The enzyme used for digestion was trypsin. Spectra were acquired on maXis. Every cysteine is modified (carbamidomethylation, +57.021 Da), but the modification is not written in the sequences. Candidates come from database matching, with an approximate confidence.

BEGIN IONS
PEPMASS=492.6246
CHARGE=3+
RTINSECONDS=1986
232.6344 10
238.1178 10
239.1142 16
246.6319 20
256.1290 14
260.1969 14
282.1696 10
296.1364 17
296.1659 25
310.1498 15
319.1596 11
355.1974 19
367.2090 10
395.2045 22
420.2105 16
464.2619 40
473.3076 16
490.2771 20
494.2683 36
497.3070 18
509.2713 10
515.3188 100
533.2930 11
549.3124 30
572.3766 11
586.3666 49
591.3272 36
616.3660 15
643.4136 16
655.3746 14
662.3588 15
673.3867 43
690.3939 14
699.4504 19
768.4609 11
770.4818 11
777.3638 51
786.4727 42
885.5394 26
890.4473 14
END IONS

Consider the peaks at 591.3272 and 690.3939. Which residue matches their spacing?
They sit 99.0667 apart, and that matches valine (V) (residue mass 99.0684).

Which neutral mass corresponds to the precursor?
1474.852 Da, which is the difference m/z − 1.00728 multiplied by 3.

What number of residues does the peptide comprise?
Residue count: 15.

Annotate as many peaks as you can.
515.3188: y5, 673.3867: y7, 786.4727: y8, 591.3272: b6, 549.3124: b12-H2O^2, 885.5394: y9, 296.1659: b6^2, 395.2045: VSAH internal, 246.6319: b5^2, 355.1974: b4, 497.3070: y5-H2O, 296.1364: SAH internal, 616.3660: y6, 655.3746: y7-H2O, 690.3939: b7, 256.1290: GTP internal, 260.1969: y2, 768.4609: y8-H2O, 238.1178: GTP-H2O internal

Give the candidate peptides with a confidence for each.
PVSAHVVIGTPGTLK
Probability: 0.99
Alternatives: -